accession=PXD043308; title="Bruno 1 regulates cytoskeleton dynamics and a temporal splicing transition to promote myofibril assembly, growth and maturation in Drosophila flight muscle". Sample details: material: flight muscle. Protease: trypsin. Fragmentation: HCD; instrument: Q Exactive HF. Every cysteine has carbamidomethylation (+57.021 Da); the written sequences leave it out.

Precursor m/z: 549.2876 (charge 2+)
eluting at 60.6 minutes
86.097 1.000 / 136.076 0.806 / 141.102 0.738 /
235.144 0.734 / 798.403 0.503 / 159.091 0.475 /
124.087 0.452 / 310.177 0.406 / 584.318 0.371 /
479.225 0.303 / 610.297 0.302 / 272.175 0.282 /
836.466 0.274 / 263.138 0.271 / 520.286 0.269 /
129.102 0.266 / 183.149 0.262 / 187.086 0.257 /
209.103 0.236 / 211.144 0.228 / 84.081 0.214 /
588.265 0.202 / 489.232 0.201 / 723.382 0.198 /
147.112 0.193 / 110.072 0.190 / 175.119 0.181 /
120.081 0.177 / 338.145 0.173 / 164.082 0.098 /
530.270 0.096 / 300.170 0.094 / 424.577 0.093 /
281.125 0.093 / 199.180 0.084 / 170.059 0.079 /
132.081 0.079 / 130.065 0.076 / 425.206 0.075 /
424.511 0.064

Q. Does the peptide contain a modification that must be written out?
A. No.

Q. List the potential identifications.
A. LWPIYDYK [99%]

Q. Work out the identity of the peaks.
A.
m/z 147.112: y_1 +K
m/z 310.177: y_2 +Y
m/z 425.206: y_3 +D
m/z 588.265: y_4 +Y
m/z 798.403: y_6 +PI
m/z 300.170: b_2 +LW
m/z 129.102: y_1-H2O
m/z 272.175: a_2
m/z 489.232: internal PIYD
m/z 84.081: imm(K-NH3)
m/z 86.097: imm(L/I)
m/z 136.076: imm(Y)
m/z 159.091: imm(W)

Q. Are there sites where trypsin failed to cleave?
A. No missed cleavages.

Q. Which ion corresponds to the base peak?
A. mz=86.097; ion=imm(L/I); description=the immonium ion of leucine or isoleucine